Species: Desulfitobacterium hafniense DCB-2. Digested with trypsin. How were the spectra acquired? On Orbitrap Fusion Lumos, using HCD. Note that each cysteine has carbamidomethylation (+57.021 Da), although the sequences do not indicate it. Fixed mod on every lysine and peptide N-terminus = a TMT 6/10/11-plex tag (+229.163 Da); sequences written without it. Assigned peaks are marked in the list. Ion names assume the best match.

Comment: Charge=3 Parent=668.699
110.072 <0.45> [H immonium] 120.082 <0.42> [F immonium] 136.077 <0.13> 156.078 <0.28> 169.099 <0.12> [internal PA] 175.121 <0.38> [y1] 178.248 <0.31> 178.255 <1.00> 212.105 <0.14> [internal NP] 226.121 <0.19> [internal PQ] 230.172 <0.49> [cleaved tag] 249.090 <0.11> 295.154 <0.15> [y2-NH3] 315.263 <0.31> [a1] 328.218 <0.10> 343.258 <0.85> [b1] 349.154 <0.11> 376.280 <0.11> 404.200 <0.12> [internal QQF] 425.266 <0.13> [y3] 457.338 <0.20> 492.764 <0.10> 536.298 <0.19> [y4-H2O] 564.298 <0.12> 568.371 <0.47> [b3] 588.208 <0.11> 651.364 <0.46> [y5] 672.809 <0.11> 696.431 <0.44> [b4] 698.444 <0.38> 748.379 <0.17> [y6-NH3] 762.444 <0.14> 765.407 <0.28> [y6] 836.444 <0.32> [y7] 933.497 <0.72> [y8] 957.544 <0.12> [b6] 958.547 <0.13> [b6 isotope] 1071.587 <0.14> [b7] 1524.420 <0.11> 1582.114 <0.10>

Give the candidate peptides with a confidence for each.
IPQQFNNPANPEIHR
P(correct): 0.99

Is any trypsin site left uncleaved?
None present.

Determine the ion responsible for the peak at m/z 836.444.
You are looking at y7 at m/z 836.444, which corresponds to the last 7 residues (ANPEIHR), charge 1+.

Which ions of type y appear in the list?
y1, y3, y5, y6, y7 and y8.

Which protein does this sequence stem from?
cysteine synthase (Dhaf_1149, B8G0Z3), residues 144 to 158.